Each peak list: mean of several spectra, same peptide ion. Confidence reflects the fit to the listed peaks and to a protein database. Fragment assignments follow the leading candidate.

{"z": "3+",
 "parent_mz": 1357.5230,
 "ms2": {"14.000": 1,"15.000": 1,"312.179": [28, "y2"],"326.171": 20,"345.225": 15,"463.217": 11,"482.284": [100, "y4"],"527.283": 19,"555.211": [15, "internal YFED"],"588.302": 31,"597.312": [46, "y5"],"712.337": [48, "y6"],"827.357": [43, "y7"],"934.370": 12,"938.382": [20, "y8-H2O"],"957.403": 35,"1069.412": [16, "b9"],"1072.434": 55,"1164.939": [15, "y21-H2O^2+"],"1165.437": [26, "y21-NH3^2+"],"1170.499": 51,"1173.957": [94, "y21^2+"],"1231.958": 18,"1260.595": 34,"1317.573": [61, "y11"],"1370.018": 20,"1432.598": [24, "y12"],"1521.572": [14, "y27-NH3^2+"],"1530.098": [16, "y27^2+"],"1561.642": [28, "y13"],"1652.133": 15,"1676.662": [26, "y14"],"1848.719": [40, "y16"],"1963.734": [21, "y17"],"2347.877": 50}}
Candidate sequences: {"FDVEYDGWGTYFEDPNGDDGDDEDFVDEDDDGIRH": "strong, 90%"}
Monoisotopic mass: 4069.5471 Da | Intensity explained: 64% | Order taken from the database: F1-W8, T10-D14, P15-D18, G20-D21, F25-E28, G32-I33, R34-H35

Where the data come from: Sample organism: Escherichia coli. Peptide fragmentation: HCD.